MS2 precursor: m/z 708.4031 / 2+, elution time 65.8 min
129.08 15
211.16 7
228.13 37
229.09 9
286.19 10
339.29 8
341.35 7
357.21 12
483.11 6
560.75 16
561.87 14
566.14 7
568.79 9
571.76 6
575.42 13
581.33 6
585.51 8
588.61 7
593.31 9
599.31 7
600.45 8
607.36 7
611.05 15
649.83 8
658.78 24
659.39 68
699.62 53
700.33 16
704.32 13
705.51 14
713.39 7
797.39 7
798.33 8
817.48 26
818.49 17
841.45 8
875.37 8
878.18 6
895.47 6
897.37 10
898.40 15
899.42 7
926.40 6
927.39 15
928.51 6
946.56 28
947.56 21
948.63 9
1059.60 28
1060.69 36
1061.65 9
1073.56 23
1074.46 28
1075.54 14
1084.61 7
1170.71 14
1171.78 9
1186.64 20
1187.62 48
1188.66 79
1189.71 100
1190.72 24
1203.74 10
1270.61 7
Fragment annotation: 1188.66: y10+; 699.62: prec-H2O++; 228.13: b2+; 1059.60: y9+; 946.56: y8+; 817.48: y7+; 947.56: y8+ isotope; 818.49: y7+ isotope; 129.08: y1-H2O+; 1170.71: b10+; 575.42: y5+; 704.32: y6+; 357.21: b3+; 1171.78: b10+ isotope; 339.29: b3-H2O+; 649.83: y11-H2O++; 841.45: b7+; 599.31: b5+; 211.16: b2-NH3+; 581.33: b5-H2O+
Leading candidate: VKELELELESVK (confident)
Mods: none
Chemical formula: C63H110N14O22
Calculated mass: 1414.7919 Da
Matched intensity: 37%
From protein: Centriole and centriolar satellite protein OFD1 (OFD1, O75665)
Residues: 403-414
Taxon: Homo sapiens
Residues the ladder does not order: V1-K2, L8-S10, V11-K12

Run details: The biological source of the sample is Homo sapiens. Sample details: strain: HEK293 Flp-In T-REx; material: centrosome-nucleus complexes; extract: streptavidin pull-down (BioID). Cleaved with trypsin. Spectra were acquired by CID fragmentation; the instrument was Orbitrap Fusion. MS2 resolution: low (0.5 m/z tolerance).